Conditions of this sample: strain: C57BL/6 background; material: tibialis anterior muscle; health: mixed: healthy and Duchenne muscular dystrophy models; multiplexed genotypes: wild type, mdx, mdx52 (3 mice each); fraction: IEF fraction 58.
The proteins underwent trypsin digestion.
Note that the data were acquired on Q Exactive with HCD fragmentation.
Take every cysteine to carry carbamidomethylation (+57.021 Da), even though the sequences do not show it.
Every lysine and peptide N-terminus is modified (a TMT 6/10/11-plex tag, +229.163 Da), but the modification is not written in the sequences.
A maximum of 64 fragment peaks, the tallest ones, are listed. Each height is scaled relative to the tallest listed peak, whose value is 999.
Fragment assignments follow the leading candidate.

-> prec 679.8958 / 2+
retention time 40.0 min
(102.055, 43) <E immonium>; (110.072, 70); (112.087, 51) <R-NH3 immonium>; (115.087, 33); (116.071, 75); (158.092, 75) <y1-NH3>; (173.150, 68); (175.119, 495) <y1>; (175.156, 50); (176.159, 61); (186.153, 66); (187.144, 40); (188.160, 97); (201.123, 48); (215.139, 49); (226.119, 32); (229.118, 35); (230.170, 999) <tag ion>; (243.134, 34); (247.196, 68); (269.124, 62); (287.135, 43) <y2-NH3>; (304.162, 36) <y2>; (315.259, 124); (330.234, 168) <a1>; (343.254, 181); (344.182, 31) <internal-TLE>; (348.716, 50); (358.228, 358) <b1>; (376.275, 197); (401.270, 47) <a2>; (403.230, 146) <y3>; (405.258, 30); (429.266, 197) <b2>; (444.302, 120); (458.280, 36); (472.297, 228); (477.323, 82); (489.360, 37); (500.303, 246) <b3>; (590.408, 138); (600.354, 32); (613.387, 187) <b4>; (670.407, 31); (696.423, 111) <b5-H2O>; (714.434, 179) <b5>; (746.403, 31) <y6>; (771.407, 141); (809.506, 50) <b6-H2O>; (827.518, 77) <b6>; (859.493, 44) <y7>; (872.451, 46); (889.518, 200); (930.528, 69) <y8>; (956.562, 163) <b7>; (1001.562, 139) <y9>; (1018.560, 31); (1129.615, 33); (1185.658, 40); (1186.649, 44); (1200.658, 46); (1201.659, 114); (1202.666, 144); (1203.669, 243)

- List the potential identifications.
  QAALTLEVER
P(correct): 99%